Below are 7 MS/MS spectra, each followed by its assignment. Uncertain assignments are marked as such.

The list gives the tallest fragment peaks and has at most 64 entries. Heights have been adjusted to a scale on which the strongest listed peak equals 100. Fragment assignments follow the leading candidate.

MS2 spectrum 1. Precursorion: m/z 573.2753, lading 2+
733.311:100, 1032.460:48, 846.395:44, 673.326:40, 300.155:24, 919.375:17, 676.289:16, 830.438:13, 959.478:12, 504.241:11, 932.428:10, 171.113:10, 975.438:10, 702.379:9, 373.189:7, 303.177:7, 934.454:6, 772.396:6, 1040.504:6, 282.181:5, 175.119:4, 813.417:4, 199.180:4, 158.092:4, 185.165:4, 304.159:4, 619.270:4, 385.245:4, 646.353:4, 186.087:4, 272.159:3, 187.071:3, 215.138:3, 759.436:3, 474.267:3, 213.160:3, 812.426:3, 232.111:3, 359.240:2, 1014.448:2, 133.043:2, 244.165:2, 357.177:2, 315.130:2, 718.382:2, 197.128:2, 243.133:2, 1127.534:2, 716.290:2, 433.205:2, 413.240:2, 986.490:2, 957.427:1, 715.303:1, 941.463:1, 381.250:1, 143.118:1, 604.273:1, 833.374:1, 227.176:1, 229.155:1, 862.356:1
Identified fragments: 175.119 = y(1); 303.177 = y(2); 604.273 = y(5); 733.311 = y(6); 862.356 = y(7); 919.375 = y(8); 1032.460 = y(9); 227.176 = b(2); 413.240 = b(4); 158.092 = y(1)-NH3; 715.303 = y(6)-H2O; 716.290 = y(6)-NH3; 1014.448 = y(9)-H2O; 199.180 = a(2); 385.245 = a(4); 300.155 = int. IGE
Potential peptides: {"LIGEEADDQR": 0.99}

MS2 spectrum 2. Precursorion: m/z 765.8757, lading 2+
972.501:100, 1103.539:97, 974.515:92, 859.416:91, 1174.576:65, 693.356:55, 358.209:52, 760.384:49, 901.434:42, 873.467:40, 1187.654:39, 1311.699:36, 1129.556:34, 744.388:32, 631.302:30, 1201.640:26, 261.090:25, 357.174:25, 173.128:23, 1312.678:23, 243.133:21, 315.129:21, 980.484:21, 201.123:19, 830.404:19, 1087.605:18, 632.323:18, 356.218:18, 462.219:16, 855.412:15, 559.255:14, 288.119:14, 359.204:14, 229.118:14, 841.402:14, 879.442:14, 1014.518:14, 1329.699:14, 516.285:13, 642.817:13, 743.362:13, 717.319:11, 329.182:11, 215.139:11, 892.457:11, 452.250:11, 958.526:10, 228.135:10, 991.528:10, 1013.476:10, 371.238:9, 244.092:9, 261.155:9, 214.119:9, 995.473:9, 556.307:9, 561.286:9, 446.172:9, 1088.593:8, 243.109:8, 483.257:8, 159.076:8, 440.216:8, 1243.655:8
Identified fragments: 261.155 = y(2); 358.209 = y(3); 631.302 = y(6); 744.388 = y(7); 859.416 = y(8); 972.501 = y(9); 1103.539 = y(10); 1174.576 = y(11); 229.118 = b(2); 357.174 = b(3); 559.255 = b(5); 841.402 = y(8)-H2O; 642.817 = y(12)-H2O++; 201.123 = a(2); 329.182 = a(3); 315.129 = int. DQA; 446.172 = int. DQAM
Potential peptides: {"IDQAMLDLDGTPNK": 0.50, "IDQAMIDLDGTPNK": 0.50}
The I/L forms fit the peaks equally well.

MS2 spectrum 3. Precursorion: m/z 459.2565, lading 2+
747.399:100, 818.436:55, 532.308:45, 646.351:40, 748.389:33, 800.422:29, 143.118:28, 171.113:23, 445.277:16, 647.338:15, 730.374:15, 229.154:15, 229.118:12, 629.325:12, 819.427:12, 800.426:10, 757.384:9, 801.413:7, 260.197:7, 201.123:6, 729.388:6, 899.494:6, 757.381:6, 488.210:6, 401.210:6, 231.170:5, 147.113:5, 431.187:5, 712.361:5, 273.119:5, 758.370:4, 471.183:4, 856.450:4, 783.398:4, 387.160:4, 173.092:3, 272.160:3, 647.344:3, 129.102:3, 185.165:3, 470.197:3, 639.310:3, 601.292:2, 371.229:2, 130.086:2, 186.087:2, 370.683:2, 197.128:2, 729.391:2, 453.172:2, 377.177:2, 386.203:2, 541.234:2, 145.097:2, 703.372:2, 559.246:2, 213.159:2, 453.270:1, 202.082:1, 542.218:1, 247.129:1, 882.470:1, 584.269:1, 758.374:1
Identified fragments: 147.113 = y(1); 260.197 = y(2); 445.277 = y(4); 532.308 = y(5); 646.351 = y(6); 747.399 = y(7); 818.436 = y(8); 171.113 = b(2); 272.160 = b(3); 386.203 = b(4); 129.102 = y(1)-H2O; 130.086 = y(1)-NH3; 371.229 = y(3)-NH3; 629.325 = y(6)-NH3; 729.388 = y(7)-H2O; 730.374 = y(7)-NH3; 800.426 = y(8)-H2O; 801.413 = y(8)-NH3; 401.210 = y(8)-NH3++; 143.118 = a(2); 145.097 = int. AT-CO; 173.092 = int. AT; 186.087 = int. GQ; 202.082 = int. NS; 273.119 = int. SGQ; 387.160 = int. NSGQ
Potential peptides: {"VATNSGQIK": 0.99}

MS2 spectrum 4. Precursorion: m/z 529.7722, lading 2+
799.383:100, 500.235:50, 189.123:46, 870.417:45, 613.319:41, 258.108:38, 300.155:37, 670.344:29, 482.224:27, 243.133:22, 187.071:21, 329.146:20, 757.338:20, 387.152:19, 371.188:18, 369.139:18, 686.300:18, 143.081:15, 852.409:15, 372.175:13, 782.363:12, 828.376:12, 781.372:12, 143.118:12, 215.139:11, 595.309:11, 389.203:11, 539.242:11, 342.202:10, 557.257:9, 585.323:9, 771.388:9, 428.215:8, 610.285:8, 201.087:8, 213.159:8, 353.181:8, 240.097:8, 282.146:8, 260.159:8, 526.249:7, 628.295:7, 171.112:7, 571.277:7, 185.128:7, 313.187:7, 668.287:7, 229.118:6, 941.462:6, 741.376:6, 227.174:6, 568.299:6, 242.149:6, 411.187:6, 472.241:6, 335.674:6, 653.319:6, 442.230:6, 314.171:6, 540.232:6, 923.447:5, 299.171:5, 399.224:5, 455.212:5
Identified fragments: 189.123 = y(2); 260.159 = y(3); 389.203 = y(4); 243.133 = b(2); 372.175 = b(3); 500.235 = b(4); 613.319 = b(5); 670.344 = b(6); 799.383 = b(7); 870.417 = b(8); 941.462 = b(9); 171.112 = y(2)-H2O; 242.149 = y(3)-H2O; 371.188 = y(4)-H2O; 428.215 = y(5)-H2O; 482.224 = b(4)-H2O; 595.309 = b(5)-H2O; 653.319 = b(6)-NH3; 781.372 = b(7)-H2O; 782.363 = b(7)-NH3; 852.409 = b(8)-H2O; 923.447 = b(9)-H2O; 215.139 = a(2); 472.241 = a(4); 585.323 = a(5); 771.388 = a(7); 143.081 = int. AA; 187.071 = int. GE; 201.087 = int. EA; 240.097 = int. EQ-H2O; 258.108 = int. EQ; 282.146 = int. LGE-H2O; 299.171 = int. QLG; 300.155 = int. LGE; 329.146 = int. GEAA; 369.139 = int. EEQ-H2O; 387.152 = int. EEQ
Potential peptides: {"IEEQLGEAAV": 0.99}

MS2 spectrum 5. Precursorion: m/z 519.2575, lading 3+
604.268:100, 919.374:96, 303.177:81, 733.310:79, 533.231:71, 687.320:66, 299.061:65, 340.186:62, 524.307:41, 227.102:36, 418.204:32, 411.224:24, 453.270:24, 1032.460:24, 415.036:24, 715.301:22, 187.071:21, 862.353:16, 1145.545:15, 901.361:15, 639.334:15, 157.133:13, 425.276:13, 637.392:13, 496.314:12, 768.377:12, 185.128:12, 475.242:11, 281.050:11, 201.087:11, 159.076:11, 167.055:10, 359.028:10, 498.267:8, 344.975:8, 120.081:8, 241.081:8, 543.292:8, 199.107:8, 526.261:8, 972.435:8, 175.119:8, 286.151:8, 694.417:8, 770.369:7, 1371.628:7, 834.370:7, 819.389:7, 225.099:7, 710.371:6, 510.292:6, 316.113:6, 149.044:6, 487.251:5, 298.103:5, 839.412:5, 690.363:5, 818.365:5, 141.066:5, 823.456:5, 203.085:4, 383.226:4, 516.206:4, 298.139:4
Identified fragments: 175.119 = y(1); 303.177 = y(2); 418.204 = y(3); 533.231 = y(4); 604.268 = y(5); 733.310 = y(6); 862.353 = y(7); 919.374 = y(8); 1032.460 = y(9); 1145.545 = y(10); 1371.628 = y(12); 185.128 = b(2); 411.224 = b(4); 524.307 = b(5); 637.392 = b(6); 694.417 = b(7); 823.456 = b(8); 286.151 = y(2)-NH3; 516.206 = y(4)-NH3; 715.301 = y(6)-H2O; 901.361 = y(8)-H2O; 157.133 = a(2); 383.226 = a(4); 496.314 = a(5); 159.076 = int. GE-CO; 187.071 = int. GE; 199.107 = int. PE-CO; 201.087 = int. EA; 227.102 = int. PE; 298.103 = int. GEE-H2O; 298.139 = int. APE; 316.113 = int. GEE; 340.186 = int. PEL; 453.270 = int. PELI; 510.292 = int. PELIG; 639.334 = int. PELIGE
Potential peptides: {"IAPELIGEEADDQR": 0.99}

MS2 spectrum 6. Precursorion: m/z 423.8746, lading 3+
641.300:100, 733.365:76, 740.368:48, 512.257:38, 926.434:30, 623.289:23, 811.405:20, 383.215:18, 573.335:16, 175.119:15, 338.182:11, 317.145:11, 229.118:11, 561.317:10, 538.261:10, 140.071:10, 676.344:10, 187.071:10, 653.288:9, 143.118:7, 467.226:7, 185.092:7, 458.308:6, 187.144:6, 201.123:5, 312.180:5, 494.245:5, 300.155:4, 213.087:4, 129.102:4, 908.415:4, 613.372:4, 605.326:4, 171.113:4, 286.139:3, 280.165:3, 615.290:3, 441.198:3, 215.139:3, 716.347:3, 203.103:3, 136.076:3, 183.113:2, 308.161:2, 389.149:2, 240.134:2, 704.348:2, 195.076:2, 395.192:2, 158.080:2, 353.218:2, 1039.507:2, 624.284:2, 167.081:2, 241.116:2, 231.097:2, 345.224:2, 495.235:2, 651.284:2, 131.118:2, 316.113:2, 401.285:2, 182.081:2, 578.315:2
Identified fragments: 175.119 = y(1); 312.180 = y(2); 383.215 = y(3); 512.257 = y(4); 641.300 = y(5); 740.368 = y(6); 811.405 = y(7); 926.434 = y(8); 1039.507 = y(9); 231.097 = b(2); 494.245 = y(4)-H2O; 495.235 = y(4)-NH3; 623.289 = y(5)-H2O; 908.415 = y(8)-H2O; 213.087 = b(2)-H2O; 441.198 = b(4)-H2O; 203.103 = a(2); 143.118 = int. AV-CO; 171.113 = int. AV; 187.071 = int. DA; 187.144 = int. TL-CO; 201.123 = int. LD-CO; 215.139 = int. TL; 229.118 = int. LD; 286.139 = int. DAV; 300.155 = int. LDA
Potential peptides: {"ETLDAVEEAHR": 0.99}

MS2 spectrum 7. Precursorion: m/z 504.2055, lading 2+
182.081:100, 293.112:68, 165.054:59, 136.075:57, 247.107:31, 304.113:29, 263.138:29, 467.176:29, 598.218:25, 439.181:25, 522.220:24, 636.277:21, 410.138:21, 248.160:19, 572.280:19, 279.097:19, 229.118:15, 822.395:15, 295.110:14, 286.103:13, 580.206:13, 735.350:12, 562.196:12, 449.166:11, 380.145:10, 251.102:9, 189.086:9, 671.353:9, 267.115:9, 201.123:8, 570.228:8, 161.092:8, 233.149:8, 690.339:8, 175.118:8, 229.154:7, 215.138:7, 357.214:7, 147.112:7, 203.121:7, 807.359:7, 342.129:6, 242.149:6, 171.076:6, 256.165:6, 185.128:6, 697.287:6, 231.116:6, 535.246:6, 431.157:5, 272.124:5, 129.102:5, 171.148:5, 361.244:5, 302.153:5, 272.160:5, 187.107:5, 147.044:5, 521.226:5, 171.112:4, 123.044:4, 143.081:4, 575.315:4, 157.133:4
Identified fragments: 182.081 = y(1); 189.086 = b(2); 304.113 = b(3); 467.176 = b(4); 598.218 = b(5); 697.287 = b(6); 293.112 = y(2)-H2O; 171.076 = b(2)-H2O; 286.103 = b(3)-H2O; 449.166 = b(4)-H2O; 580.206 = b(5)-H2O; 161.092 = a(2); 439.181 = a(4); 201.123 = int. VE-CO; 203.121 = int. MV-CO; 229.118 = int. VE; 231.116 = int. MV; 251.102 = int. DY-CO; 267.115 = int. YM-CO; 279.097 = int. DY; 295.110 = int. YM; 380.145 = int. TDY; 410.138 = int. DYM; 136.075 = imm. Y
Potential peptides: {"STDYMVEY": 0.99}

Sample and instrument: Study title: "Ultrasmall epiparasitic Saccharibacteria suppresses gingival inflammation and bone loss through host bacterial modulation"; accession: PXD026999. The sample was prepared from Schaalia odontolytica. The study asks how association with the ultrasmall epibiont Saccharibacteria (TM7) changes its host bacterium Schaalia odontolytica XH001 and its ability to induce periodontal inflammation. Cell wall proteomes of XH001 cultures with and without the TM7 epibiont (5 biological replicates each) were compared by nanoLC-MS/MS. enzyme=trypsin. MS used: Orbitrap Fusion.